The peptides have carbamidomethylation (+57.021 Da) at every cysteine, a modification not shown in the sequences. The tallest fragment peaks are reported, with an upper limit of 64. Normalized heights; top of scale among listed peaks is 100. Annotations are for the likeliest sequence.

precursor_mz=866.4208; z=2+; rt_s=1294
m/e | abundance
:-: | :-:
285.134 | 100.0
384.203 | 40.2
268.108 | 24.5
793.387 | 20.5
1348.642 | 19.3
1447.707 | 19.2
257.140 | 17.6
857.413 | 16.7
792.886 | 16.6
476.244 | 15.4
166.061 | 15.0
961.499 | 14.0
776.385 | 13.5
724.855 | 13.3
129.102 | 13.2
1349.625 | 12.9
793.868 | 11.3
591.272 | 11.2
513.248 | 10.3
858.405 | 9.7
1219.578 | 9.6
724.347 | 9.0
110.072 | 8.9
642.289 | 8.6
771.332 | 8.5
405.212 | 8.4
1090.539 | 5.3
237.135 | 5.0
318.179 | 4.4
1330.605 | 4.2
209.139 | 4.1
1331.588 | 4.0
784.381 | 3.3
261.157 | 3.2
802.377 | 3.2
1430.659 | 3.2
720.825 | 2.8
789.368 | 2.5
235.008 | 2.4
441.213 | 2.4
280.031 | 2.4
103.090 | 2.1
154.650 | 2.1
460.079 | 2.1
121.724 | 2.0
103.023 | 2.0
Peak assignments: 110.072 immonium H, 129.102 y1-H2O, 209.139 HV-CO internal, 237.135 HV internal, 257.140 a2, 261.157 y2, 285.134 b2, 318.179 y3, 384.203 b3, 405.212 y4, 476.244 y5, 513.248 b4, 591.272 y6, 642.289 b5, 724.347 y14^2+, 724.855 y14^2+ isotope, 771.332 b6, 776.385 y8, 784.381 y15-NH3^2+, 792.886 y15^2+, 793.387 y15^2+ isotope, 857.413 precursor-H2O^2+, 961.499 y10, 1090.539 y11, 1219.578 y12, 1330.605 y13-H2O, 1331.588 y13-NH3, 1348.642 y13, 1430.659 y14-NH3, 1447.707 y14
Sequence: FHVEEEGKGKDASGNK (very strong, 99%)
Explained intensity: 81%
Bonds covered: 12 of 15
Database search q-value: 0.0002
Source protein: Phosphoglycerate kinase 1 (PGK1, P00558)
Position in protein: 124-139
Neutral mass: 1730.827 Da

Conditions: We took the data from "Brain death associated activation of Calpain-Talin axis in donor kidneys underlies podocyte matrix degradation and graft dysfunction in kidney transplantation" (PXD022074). Organism of origin: Homo sapiens. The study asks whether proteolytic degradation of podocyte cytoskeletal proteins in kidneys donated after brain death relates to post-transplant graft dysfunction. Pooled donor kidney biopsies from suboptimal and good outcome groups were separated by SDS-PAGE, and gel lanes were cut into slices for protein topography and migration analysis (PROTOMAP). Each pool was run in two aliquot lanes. Recorded for this sample: run type: fraction series; material: kidney cortex biopsy, pooled; fraction: gel slice 15. Proteolysis was carried out with trypsin. The measurements were made on Q Exactive HF.